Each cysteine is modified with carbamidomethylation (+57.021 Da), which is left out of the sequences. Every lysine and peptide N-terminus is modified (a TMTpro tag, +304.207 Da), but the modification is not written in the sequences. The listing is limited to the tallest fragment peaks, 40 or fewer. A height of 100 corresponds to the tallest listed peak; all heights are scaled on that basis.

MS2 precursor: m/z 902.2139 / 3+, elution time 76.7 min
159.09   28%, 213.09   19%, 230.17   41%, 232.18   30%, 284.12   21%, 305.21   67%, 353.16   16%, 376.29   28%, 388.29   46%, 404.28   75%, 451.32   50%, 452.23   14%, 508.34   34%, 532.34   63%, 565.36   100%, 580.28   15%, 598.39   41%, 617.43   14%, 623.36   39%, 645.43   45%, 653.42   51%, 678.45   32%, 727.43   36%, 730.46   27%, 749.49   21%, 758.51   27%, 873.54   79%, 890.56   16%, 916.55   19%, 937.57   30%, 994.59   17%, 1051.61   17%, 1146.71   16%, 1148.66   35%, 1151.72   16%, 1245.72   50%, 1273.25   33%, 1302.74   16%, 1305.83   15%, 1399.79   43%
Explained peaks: 451.32 [y1]; 598.39 [y2]; 727.43 [y3]; 937.57 [y5]; 994.59 [y6]; 1051.61 [y7]; 1148.66 [y8]; 1245.72 [y9]; 623.36 [y9++]; 1302.74 [y10]; 1399.79 [y11]; 916.55 [y12++]; 404.28 [b1]; 532.34 [b2]; 645.43 [b3]; 758.51 [b4]; 873.54 [b5]; 1305.83 [b6]; 653.42 [b6++]; 730.46 [b8++]; 376.29 [a1]; 617.43 [a3]; 305.21 [cleaved tag]
Rank 1: VQILDKPGPPGGPIEFK - 99%
Modifications: only the fixed ones; Elemental formula: C108[13C]21H209N23[15N]6O32; Monoisotopic mass: 2703.6145 Da; Precursor mass error: +2.0 ppm; Backbone bonds with an ion: 15 of 16; Protein match: Titin (Ttn, A2ASS6); Position in protein: 28749-28765; Protein's organism: Mus musculus; Measured neutral mass: 2703.620 Da

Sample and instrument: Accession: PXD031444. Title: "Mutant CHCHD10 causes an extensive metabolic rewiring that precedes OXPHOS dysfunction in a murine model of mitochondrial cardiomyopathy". Sample: Mus musculus. The sample: material: heart. enzyme=trypsin. The spectra come from Orbitrap Fusion Lumos, and fragmentation was by HCD.